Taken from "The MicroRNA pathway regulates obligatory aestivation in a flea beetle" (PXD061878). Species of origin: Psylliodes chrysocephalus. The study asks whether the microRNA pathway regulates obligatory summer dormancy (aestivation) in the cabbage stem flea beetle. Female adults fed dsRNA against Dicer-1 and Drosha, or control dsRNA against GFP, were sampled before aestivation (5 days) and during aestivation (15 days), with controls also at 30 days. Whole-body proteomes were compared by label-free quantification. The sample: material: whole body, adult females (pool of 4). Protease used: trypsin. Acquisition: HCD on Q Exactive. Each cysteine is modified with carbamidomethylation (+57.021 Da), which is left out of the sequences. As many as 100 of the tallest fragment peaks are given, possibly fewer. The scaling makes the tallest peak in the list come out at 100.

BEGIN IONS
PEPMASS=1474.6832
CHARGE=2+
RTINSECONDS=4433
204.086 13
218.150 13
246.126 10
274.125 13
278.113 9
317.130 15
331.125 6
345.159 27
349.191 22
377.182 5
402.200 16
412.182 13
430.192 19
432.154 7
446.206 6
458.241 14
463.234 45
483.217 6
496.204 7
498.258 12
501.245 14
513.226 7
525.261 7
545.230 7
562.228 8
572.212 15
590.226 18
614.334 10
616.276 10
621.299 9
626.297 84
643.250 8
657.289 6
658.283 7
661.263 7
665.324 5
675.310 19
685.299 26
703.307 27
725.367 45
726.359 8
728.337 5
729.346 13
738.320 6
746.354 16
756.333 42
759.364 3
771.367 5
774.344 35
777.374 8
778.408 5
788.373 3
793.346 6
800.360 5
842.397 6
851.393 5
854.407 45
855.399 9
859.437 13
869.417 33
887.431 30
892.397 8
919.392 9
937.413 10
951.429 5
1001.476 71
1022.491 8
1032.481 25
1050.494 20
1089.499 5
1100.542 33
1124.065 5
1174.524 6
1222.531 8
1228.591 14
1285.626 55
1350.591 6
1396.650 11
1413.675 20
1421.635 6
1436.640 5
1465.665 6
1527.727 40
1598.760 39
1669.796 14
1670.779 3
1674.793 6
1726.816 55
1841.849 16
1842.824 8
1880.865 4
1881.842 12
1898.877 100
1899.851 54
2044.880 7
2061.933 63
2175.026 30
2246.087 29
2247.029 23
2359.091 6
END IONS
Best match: GTDGVCIALYGDGAANQGQVFEVYNMAK (99%)
Mods: only the fixed ones
Chemical formula: C127H194N34O43S2
Error: +1.3 ppm
Protein: Pyruvate dehydrogenase E1 component subunit alpha (PSYICH_LOCUS2013, A0A9P0CGI7)
Neutral mass: 2947.352 Da
Fragment assignments: y2 = 218.150, internal YN = 278.113, internal GVC = 317.130, b4 = 331.125, internal CIA = 345.159, y3 = 349.191, internal VYN = 377.182, a5 = 402.200, b5-H2O = 412.182, b5 = 430.192, internal DGVC = 432.154, y4-NH3 = 446.206, internal CIAL = 458.241, y4 = 463.234, a6 = 562.228, b6-H2O = 572.212, b6 = 590.226, y5 = 626.297, a7 = 675.310, b7-H2O = 685.299, b7 = 703.307, y6 = 725.367, a8 = 746.354, b8-H2O = 756.333, b8 = 774.344, y7 = 854.407, y16-NH3(2+) = 855.399, a9 = 859.437, b9-H2O = 869.417, b9 = 887.431, y8 = 1001.476, a10 = 1022.491, b10-H2O = 1032.481, b10 = 1050.494, b11-H2O = 1089.499, y9 = 1100.542, b12 = 1222.531, y10 = 1228.591, y11 = 1285.626, b14 = 1350.591, y12-NH3 = 1396.650, y12 = 1413.675, b15 = 1421.635, parent-H2O(2+) = 1465.665, y13 = 1527.727, y14 = 1598.760, y15 = 1669.796, y16 = 1726.816, y17 = 1841.849, y18-H2O = 1880.865, y18-NH3 = 1881.842, y18 = 1898.877, y19 = 2061.933, y20 = 2175.026